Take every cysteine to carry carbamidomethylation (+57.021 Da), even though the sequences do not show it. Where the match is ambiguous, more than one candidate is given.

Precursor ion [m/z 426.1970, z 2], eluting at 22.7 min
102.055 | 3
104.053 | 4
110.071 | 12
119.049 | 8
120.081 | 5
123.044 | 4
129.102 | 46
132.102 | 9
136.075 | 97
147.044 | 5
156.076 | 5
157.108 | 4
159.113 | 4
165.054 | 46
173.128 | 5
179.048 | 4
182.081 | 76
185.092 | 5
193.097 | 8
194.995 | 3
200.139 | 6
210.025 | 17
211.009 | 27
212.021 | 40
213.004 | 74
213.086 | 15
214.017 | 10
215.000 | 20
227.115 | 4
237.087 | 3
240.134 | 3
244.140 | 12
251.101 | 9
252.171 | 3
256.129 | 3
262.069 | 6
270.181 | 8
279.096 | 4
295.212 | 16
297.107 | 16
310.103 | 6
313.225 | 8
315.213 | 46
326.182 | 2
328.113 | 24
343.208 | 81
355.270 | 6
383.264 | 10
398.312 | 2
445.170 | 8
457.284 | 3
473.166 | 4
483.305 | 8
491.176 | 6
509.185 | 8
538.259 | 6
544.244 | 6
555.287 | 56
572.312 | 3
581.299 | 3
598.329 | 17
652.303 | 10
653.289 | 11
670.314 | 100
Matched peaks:
136.075,imm. Y
182.081,y1
185.092,internal-PD-CO
213.086,internal-PD
227.115,b2-NH3
244.140,b2
279.096,y2-H2O
297.107,y2
315.213,a3
326.182,b3-NH3
328.113,internal-PDD
343.208,b3
491.176,y4-H2O
509.185,y4
538.259,b5-NH3
555.287,b5
652.303,b6-H2O
653.289,b6-NH3
670.314,b6
ID: RSVPDDY
Est. probability: 95%
Competing matches: -
PTMs: none
Elemental formula: C36H54N10O14
Share of listed intensity explained: 54%
Cleavages seen: 4 of 6
Protein: Lethal(2) giant larvae protein homolog 1 (LLGL1, Q15334)
Location: 183-189
Taxon: Homo sapiens
Neutral mass: 850.379 Da

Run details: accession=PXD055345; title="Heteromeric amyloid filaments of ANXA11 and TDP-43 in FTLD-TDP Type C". The material is from Homo sapiens. Sarkosyl-insoluble filaments, HFIP disassembly, urea, reduction/alkylation, chymotrypsin digestion, STAGE-tip fractionation (5-60% MeCN), nanoLC C18, Q Exactive Plus, DDA top15. Proteins were proteolysed with chymotrypsin. Note that the data were acquired on Q Exactive Plus with HCD fragmentation.